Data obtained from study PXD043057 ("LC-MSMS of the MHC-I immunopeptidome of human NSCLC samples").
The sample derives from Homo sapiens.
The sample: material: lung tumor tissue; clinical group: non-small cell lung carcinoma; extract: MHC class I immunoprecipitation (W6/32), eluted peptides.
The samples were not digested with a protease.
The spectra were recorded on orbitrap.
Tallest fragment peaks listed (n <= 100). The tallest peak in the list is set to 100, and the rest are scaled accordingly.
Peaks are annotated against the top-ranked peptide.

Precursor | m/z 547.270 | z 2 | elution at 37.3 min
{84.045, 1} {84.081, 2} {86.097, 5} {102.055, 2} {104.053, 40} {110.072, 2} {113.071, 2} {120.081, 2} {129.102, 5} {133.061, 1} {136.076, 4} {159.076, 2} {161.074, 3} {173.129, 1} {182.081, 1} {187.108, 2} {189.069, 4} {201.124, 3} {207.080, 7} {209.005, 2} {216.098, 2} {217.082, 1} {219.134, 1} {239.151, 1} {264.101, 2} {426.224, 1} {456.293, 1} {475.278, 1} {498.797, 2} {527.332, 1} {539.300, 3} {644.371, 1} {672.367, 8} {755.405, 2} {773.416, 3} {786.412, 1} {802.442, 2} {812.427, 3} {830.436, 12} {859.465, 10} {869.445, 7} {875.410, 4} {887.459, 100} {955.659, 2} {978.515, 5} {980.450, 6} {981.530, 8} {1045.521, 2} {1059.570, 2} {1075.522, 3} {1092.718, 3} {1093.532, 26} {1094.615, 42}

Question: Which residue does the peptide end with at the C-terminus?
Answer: Glycine (G).

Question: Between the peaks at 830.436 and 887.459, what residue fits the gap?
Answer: The spacing of 57.023 matches glycine (G), whose residue mass is 57.021.

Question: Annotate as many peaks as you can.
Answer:
b9	887.459
imm(M)	104.053
parent	1093.532
b8	830.436
a9	859.465
b6	672.367
y2	207.080
b9-H2O	869.445
imm(L/I)	86.097
y2-H2O	189.069
b8-H2O	812.427
b7	773.416
int. LS	201.124
b7-H2O	755.405
int. TGG	216.098
a8	802.442
imm(E)	102.055
y3	264.101
int. TG	159.076
int. SE	217.082
b2-NH3	239.151
b4	456.293
a6	644.371
imm(E-H2O)	84.045
int. LS-CO	173.129

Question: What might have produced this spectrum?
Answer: VRLSSETGGMG
Match probability: 0.99